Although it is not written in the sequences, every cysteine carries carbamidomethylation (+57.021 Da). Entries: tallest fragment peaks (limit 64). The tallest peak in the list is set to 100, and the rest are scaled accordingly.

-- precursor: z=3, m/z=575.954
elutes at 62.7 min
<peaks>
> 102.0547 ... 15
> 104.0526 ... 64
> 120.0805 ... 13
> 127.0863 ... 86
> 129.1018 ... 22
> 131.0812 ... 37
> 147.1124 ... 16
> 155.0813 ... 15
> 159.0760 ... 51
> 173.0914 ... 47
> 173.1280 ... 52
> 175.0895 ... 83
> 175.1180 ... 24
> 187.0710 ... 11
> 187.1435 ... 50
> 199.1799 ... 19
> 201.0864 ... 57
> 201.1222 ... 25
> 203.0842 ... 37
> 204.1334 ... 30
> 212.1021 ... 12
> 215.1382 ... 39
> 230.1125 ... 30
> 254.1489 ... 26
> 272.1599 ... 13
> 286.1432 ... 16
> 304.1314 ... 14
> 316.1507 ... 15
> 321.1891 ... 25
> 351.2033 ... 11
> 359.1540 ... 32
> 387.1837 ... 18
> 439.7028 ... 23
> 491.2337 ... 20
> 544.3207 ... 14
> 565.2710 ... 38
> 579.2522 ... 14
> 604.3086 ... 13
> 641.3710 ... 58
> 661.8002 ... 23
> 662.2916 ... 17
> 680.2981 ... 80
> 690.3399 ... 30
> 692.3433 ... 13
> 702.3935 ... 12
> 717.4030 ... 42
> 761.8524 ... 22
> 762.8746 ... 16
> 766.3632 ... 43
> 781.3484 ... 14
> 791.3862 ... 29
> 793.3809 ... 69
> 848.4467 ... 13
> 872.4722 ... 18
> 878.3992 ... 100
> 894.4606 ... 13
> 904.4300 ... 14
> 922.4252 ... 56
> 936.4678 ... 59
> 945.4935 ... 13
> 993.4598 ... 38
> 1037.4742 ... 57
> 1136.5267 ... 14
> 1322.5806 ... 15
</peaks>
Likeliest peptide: LLPHANAMPNNSDFGK
Reliability: fairly confident
Lower-ranked matches: nothing close
Theoretical neutral mass: 1724.8304 Da
Intensity explained: 20%
Cleavages seen: 6 of 15
Precursor neutral mass: 1724.840 Da
Matched peaks: 147.1124 y1, 204.1334 y2, 351.2033 y3, 781.3484 y7, 878.3992 y8, 439.7028 y8 2+, 717.4030 b7, 848.4467 b8, 945.4935 b9, 761.8524 b14 2+, 129.1018 y1-H2O, 199.1799 a2, 104.0526 imm(M), 120.0805 imm(F)
Probably mixed in: SAAEIDGFADR/2 at m/z 576.27, with 159.0760 b2, 175.1180 y1, 230.1125 b3, 359.1540 b4, 565.2710 y5, 680.2981 y6, 793.3809 y7, 922.4252 y8, 993.4598 y9

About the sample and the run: Proteins were digested with trypsin. Run on Orbitrap Exploris 480, fragmented with HCD.